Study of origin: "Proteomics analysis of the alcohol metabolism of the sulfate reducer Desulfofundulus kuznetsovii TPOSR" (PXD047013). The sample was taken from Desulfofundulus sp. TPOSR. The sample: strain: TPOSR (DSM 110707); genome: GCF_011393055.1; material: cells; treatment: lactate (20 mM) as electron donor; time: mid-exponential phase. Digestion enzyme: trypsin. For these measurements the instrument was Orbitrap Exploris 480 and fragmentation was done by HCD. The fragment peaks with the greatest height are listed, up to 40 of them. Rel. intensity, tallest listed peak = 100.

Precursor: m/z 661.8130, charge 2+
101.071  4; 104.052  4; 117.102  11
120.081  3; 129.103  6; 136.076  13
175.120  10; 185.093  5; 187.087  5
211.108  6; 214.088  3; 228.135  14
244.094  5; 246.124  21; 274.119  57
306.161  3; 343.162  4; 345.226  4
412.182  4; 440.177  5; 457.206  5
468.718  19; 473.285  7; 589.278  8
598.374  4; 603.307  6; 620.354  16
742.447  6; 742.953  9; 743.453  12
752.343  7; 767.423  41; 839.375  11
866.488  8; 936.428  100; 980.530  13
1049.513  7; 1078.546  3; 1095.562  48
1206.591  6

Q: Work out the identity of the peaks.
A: {"175.12": "y1+ +R", "306.16": "y2+ +M", "589.28": "y5+ +GPE", "752.34": "y6+ +Y", "839.38": "y7+ +S", "936.43": "y8+ +P", "468.72": "y8++", "1049.51": "y9+ +I", "274.12": "b2+ +SW", "246.12": "a2+", "185.09": "int PS", "104.05": "imm M", "136.08": "imm Y"}

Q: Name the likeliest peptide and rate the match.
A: SWIPSYGPEMR
Reliability: highly likely, 90%

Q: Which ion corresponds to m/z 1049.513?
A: For m/z 1049.513, the assignment is y9+: the last 9 residues (IPSYGPEMR), charge 1+.

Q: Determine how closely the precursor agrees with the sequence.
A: The error is -0.8 ppm relative to the theoretical m/z of 661.8135.